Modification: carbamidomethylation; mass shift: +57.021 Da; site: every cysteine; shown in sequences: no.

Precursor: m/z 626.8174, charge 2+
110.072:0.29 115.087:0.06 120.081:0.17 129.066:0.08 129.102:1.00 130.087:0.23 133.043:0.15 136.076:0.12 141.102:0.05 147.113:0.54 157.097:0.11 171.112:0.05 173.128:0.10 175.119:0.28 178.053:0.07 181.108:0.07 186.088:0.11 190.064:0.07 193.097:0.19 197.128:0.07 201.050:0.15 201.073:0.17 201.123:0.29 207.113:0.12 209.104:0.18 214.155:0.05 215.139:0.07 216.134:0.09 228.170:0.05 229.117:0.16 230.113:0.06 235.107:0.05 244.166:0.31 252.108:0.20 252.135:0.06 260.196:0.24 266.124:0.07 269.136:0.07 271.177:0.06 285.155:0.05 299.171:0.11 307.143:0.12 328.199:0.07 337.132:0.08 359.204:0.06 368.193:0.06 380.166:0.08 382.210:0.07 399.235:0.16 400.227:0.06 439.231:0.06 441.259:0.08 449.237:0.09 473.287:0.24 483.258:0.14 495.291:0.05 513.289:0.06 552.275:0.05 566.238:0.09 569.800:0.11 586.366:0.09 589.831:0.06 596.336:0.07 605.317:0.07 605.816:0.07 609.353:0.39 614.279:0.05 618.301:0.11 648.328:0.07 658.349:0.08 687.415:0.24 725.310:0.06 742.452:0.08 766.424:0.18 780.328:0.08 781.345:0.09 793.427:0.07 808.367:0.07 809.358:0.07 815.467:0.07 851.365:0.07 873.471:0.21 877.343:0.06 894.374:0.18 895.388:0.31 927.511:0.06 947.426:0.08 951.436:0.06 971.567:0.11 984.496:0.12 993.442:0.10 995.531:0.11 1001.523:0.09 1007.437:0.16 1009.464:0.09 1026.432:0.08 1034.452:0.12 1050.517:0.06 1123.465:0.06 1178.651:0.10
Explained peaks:
147.113  y1 +K
260.196  y2 +I
687.415  y6
873.471  y8 +GE
1001.523  y9 +Q
569.800  y10 2+ +H
252.108  b2 +(carb)-AH
380.166  b3 +Q
566.238  b5 +GE
780.328  b7 +VD
894.374  b8 +N
993.442  b9 +V
129.102  y1-H2O
130.087  y1-NH3
984.496  y9-NH3
877.343  b8-NH3
618.301  p-NH3 2+
110.072  H immonium
Best match: (carb)-AHQGEVDNVIK (prob. 90%)
Modified residues: carbamylation on the N-terminus | Monoisotopic mass: 1251.6208 Da | Matched intensity: 32% | Order not fixed by the main ion series: G4-E5, V6-D7

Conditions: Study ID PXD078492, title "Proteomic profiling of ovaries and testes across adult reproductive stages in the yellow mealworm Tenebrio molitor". The biological material was derived from Tenebrio molitor. Conditions of this sample: material: ovary; time: 1 days post-eclosion. Proteolysis: trypsin. Note that the data were acquired on Q Exactive HF with HCD fragmentation.